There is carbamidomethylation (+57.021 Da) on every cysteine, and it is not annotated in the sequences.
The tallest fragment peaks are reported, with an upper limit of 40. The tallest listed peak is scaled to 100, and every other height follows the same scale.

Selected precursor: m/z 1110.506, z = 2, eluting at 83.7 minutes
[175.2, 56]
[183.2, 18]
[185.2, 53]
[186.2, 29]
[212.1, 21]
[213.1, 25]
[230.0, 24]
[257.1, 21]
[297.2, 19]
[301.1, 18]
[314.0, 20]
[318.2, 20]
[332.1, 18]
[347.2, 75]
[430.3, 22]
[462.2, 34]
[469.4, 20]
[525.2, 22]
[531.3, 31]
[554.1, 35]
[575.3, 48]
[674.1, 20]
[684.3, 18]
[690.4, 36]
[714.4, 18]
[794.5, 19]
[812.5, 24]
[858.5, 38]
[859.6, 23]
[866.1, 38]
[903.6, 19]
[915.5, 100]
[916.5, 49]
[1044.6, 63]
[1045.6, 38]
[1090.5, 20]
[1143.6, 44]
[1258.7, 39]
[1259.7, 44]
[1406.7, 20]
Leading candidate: AGQTDDGGLFDVEGPADIDTAR
Match confidence: firm
Mods: none | Calculated monoisotopic mass: 2218.9978 Da | Matched intensity: 53% | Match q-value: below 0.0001
Identified fragments: 175.2 y1, 347.2 y3, 462.2 y4, 575.3 y5, 690.4 y6, 858.5 y8, 915.5 y9, 1044.6 y10, 1143.6 y11, 1258.7 y12, 257.1 b3, 684.3 b8-H2O, 859.6 y8 isotope, 916.5 y9 isotope, 1045.6 y10 isotope

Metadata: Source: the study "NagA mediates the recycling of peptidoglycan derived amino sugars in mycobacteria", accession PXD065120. Organism(s): Mycolicibacterium smegmatis. Conditions of this sample: material: whole cells; medium: Middlebrook 7H9; time: mid-exponential phase (OD600 0.8); genotype: wild type. The peptides come from proteins digested with trypsin. The experiment used Orbitrap Fusion as its mass spectrometer. Fragment masses are of low resolution, good to about 0.5 m/z.